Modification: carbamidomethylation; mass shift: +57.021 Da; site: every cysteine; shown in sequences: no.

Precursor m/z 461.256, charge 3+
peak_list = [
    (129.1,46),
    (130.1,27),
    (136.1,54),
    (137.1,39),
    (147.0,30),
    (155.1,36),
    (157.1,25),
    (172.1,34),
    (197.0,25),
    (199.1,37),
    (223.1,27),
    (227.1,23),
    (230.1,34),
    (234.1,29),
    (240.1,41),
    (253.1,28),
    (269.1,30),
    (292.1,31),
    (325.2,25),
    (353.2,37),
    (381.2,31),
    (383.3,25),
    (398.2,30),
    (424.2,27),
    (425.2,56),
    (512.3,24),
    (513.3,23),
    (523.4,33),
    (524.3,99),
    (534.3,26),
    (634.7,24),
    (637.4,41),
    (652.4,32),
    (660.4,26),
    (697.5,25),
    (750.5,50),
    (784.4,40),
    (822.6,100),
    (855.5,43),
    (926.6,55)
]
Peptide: TQILAASYELHK[Label:13C(6)15N(2)]
Chance of being right: 0.99
Alternatives: none
Modifications: a heavy SILAC label on K12 | Calculated mass: 1380.7493 Da | Share of listed intensity explained: 25% | Protein: Spectrin beta chain, non-erythrocytic 1 (SPTBN1, Q01082) | Organism: Homo sapiens | Precursor neutral mass: 1380.746 Da | Order not fixed by the main ion series: T1-Q2, E9-L10
Annotation:
155.1: y1
292.1: y2
534.3: y4
697.5: y5
784.4: y6
855.5: y7
926.6: y8
230.1: b2
325.2: b3-H2O
136.1: imm. Y

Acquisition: The sample is from Homo sapiens. Proteins were cut into peptides with trypsin. Precursors were fragmented using HCD; instrument: Orbitrap Ascend. Expect fragment mass errors of up to 0.5 m/z.